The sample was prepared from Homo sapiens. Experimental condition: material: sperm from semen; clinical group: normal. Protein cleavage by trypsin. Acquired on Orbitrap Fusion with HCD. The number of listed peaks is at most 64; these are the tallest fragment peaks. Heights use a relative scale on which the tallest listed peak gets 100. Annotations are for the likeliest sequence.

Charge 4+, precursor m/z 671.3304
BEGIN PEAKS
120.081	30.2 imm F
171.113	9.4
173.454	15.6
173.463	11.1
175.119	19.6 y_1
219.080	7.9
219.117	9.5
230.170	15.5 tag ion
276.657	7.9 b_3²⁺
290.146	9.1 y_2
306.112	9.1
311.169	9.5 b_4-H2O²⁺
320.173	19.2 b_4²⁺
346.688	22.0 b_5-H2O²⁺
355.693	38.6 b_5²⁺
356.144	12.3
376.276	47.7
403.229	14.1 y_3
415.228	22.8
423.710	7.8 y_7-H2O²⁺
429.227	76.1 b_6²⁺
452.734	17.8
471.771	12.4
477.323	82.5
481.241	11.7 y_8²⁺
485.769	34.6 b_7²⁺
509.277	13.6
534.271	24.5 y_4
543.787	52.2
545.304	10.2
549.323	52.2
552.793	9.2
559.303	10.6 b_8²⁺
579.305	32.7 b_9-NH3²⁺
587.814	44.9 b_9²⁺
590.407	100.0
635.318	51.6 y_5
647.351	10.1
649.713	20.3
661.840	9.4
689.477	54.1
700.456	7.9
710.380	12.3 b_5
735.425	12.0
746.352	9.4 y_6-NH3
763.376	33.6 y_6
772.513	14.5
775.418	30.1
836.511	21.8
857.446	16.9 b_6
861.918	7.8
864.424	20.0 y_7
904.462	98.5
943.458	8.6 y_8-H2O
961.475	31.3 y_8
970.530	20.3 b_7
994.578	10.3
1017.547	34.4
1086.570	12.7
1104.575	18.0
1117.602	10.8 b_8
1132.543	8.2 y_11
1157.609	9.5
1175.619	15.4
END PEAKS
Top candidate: [TMT6plex]-ANHSAFLFGFGDGGGGPTQTMLDR (99%)
Modified residues: a TMT 6/10/11-plex tag on the N-terminus
Molecular formula: C115[13C]4H177N32[15N]O36S
Calculated monoisotopic mass: 2681.2859 Da
Bond coverage: 16 of 23
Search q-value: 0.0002
Observed mass: 2681.292 Da
Likely interfering peptide: [TMT6plex]-TFAPEEISAM[Oxidation]VLTK[TMT6plex] (3+, m/z 671.05): y_1 376.276, y_2 477.323, b_3 549.323, y_3 590.407, y_4 689.477, b_5 775.418, y_5 836.511, b_6 904.462, y_7 994.578, b_7 1017.547, b_8 1104.575, b_9 1175.619